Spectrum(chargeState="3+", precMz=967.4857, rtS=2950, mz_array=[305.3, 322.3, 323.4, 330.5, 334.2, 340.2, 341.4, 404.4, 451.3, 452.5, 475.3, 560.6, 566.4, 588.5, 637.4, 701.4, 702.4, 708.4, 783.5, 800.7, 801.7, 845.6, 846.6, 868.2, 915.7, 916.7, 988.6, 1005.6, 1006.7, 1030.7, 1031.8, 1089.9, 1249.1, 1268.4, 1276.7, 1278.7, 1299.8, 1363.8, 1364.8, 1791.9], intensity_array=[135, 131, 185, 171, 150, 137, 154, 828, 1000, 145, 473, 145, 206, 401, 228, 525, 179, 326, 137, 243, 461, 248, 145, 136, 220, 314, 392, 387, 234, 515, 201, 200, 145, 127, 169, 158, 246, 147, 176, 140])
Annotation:
451.3	y1+
404.4	b1+
701.4	b4+ or y16+++
1030.7	b7+
475.3	b2+
588.5	b3+
988.6	y6-NH3+
1005.6	y6+
708.4	y4+
845.6	y5+
800.7	b5+
1006.7	y6+ isotope
637.4	y3+
915.7	b6+
566.4	y2+
1031.8	b7+ isotope
1276.7	y9+
1363.8	b10+
846.6	y5+ isotope
1249.1	y20++
Proposed peptides:
  (+304.21)-VAILVDDM(+15.99)ADTC(+57.02)GTIC(+57.02)HAADK(+304.21): 99%
Precursor error: +0.5 ppm
Share of listed intensity explained: 66%
Backbone bonds with an ion: 14 of 20
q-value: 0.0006

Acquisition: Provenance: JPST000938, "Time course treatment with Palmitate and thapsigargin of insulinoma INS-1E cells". Source organism: Rattus rattus. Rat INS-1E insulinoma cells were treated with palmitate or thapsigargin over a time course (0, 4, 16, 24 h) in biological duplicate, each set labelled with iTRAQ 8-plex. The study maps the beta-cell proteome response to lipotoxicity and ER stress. The enzyme used for digestion was trypsin. Fragmentation was carried out by CID, with LTQ Orbitrap Velos as the instrument. Fragment m/z values are accurate only to about 0.5.